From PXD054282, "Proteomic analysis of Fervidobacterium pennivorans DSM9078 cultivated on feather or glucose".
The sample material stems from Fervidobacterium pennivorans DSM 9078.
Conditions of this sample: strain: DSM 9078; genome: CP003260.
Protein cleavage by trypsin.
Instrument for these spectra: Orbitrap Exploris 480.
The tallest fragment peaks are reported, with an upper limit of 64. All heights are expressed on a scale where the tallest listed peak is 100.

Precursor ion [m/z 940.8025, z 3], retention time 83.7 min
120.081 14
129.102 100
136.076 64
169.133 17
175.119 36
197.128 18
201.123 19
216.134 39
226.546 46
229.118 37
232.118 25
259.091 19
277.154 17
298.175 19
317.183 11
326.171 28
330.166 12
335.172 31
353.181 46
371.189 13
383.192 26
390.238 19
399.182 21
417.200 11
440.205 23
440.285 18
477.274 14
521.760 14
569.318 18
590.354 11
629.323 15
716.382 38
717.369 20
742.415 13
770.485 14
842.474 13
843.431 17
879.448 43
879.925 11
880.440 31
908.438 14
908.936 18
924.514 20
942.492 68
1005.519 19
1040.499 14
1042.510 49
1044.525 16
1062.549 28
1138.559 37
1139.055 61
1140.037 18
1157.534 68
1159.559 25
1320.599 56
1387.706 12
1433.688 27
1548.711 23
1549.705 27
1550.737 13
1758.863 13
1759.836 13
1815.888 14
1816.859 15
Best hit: LDTSKPVTYGPLDLYDYYFEHKR (99%)
Formula: C132H190N30O39
Share of listed intensity explained: 61%
Cleavages seen: 17 of 22
Source protein: Pyruvate synthase subunit PorA (Ferpe_1201, H9UCP6)
Species: Fervidobacterium pennivorans
Observed mass: 2819.386 Da
Order taken from the database: L1-D2, P6-V7, P11-L12, E20-K22
What each peak is: 175.119 y_1, 569.318 y_4, 716.382 y_5, 879.448 y_6, 1042.510 y_7, 521.760 y_7++, 1157.534 y_8, 1320.599 y_9, 1433.688 y_10, 1548.711 y_11, 1758.863 y_13, 879.925 y_13++, 1815.888 y_14, 908.438 y_14++, 1040.499 y_16++, 1138.559 y_18++, 229.118 b_2, 330.166 b_3, 417.200 b_4, 842.474 b_8, 1005.519 b_9, 1062.549 b_10, 1387.706 b_13, 399.182 b_4-H2O, 1044.525 b_10-H2O, 201.123 a_2, 169.133 internal-PV-CO, 197.128 internal-PV, 216.134 internal-SK, 277.154 internal-LY, 298.175 internal-PVT, 317.183 internal-TSK, 326.171 internal-PLD, 383.192 internal-GPLD, 120.081 immonium F, 136.076 immonium Y, 908.936 y_14++ iso1, 1139.055 y_18++ iso1, 1549.705 y_11 iso1